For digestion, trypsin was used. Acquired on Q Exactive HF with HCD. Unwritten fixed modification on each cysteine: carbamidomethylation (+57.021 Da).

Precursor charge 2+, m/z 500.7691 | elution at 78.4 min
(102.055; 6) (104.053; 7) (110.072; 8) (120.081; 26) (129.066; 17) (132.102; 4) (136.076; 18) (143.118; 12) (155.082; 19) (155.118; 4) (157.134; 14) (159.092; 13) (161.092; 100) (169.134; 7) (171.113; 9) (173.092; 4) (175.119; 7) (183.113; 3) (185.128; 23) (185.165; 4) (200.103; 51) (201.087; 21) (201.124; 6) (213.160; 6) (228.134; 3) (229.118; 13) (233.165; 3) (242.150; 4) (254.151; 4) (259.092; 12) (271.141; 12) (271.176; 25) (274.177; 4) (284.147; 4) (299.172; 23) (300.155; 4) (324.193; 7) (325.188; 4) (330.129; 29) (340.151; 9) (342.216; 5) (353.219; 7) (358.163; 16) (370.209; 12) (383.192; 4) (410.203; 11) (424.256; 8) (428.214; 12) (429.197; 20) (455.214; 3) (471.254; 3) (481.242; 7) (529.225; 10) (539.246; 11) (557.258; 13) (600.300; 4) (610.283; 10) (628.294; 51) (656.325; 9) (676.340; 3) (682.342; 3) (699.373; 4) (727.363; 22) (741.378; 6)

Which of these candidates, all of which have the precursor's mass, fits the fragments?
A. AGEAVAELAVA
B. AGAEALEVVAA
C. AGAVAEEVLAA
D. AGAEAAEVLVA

C
Match counts for b and y ions: 4 for A, 4 for B, 8 for C and 2 for D.

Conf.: very strong
Peaks accounted for:
y2 161.092
y3 274.177
b2 129.066
b3 200.103
b4 299.172
b5 370.209
b7 628.294
b8 727.363
b6-H2O 481.242
b7-H2O 610.283
a4 271.176
a5 342.216
a7 600.300
a8 699.373
GAV internal 228.134
AVA internal 242.150
VAE internal 300.155
AEE internal 330.129
EEV-H2O internal 340.151
EEV internal 358.163
VAEE internal 429.197
imm(E) 102.055